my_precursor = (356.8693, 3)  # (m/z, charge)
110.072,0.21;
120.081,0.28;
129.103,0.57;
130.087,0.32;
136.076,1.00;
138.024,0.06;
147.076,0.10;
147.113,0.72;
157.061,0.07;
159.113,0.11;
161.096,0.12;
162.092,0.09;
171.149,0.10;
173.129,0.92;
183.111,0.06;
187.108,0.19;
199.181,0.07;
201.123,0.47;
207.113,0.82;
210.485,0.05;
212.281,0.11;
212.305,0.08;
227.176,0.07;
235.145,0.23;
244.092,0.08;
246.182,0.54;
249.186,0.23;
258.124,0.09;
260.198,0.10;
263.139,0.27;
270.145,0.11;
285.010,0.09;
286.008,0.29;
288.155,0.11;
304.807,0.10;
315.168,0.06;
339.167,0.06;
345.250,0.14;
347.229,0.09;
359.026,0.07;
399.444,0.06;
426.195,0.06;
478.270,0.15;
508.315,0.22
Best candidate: SLSSSVYVVK (confidence 99%)
Molecular formula: C48H81N11O16
Precursor mass error: -0.2 ppm
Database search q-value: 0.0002
Observed mass: 1067.586 Da
Order not shown by the fragments: S1-L2, S4-V6
Peak assignments: 147.113 [y1]; 246.182 [y2]; 345.250 [y3]; 173.129 [y3^2+]; 508.315 [y4]; 201.123 [b2]; 288.155 [b3]; 129.103 [y1-18]; 130.087 [y1-17]; 183.111 [b2-18]; 270.145 [b3-18]; 159.113 [int(SV-28)]; 187.108 [int(SV)]; 235.145 [int(VY-28)]; 263.139 [int(VY)]; 136.076 [immonium Y]

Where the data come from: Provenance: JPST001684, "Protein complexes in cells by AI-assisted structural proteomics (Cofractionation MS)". The sample was obtained from Bacillus subtilis subsp. subtilis str. 168. Experimental condition: strain: 168. Digestion: trypsin. Instrument of acquisition: Q Exactive.